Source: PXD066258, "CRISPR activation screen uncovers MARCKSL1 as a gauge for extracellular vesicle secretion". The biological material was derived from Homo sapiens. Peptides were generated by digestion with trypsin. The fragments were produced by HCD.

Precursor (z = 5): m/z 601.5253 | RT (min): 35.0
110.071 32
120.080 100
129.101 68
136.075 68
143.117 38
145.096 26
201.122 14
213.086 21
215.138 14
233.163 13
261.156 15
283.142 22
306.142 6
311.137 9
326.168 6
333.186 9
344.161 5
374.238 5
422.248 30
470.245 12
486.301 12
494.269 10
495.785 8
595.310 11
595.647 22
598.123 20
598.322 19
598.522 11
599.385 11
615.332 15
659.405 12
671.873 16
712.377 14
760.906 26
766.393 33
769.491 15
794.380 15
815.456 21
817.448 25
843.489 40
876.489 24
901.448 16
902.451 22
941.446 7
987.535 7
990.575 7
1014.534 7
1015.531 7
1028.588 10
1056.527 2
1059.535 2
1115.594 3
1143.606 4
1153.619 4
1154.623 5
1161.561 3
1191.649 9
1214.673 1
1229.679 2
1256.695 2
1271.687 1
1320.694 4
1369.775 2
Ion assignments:
y3	333.186
y4	470.245
y6	712.377
y8	987.535
y8(2+)	494.269
y10(2+)	615.332
y11(2+)	671.873
b9-17	1059.535
parent-17(5+)	598.123
immonium H	110.071
immonium F	120.080
parent-17(5+) M+1	598.322
parent-17(5+) M+2	598.522
Sequence: QIHNFSHLVSKQELLELFKELHTGR, very likely, 90%
Modifications: none | Chemical formula: C136H215N39O38 | Theoretical neutral mass: 3002.6090 Da | Mass error: -6.3 ppm | Bond coverage: 6 of 24 | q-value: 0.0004 | Source protein: Large subunit GTPase 1 homolog (LSG1, Q9H089) | Species: Homo sapiens